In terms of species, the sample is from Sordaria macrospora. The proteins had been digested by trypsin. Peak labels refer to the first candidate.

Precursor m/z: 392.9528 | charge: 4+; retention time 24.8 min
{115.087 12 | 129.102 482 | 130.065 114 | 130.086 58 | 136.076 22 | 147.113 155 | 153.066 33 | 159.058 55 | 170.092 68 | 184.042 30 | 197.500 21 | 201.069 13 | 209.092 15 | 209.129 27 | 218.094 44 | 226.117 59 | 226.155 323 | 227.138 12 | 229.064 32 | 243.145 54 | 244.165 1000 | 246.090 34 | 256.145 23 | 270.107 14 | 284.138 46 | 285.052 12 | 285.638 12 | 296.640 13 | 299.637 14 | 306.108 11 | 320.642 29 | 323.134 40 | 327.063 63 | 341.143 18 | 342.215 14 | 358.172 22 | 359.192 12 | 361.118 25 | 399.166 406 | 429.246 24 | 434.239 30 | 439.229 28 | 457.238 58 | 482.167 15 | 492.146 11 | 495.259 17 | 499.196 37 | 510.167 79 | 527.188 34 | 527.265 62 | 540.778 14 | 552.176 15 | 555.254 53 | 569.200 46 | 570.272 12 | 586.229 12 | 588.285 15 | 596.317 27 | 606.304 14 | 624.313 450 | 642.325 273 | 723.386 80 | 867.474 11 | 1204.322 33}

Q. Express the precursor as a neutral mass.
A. 1567.782 Da, i.e. (m/z − 1.00728) × 4.

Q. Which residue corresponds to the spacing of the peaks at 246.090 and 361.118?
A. Gap: 115.028 | Match: aspartate (D) | Residue mass: 115.027

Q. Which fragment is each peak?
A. {"129.102": "y1-H2O", "130.086": "y1-NH3", "147.113": "y1", "218.094": "a2", "226.155": "y2-H2O", "227.138": "y2-NH3", "229.064": "b2-NH3", "243.145": "int NK", "244.165": "y2", "246.090": "b2", "256.145": "int PW-CO", "284.138": "int PW", "342.215": "int NKV", "358.172": "int DNK", "359.192": "y3", "361.118": "b3", "399.166": "int PWD", "434.239": "y7++", "457.238": "int DNKV", "527.265": "y4-H2O", "586.229": "b5-NH3", "624.313": "y5-H2O", "642.325": "y5", "867.474": "y7"}

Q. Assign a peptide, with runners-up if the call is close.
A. NMDNKVPKPWDPK, confident

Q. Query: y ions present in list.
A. y1, y2, y3, y5 and y7.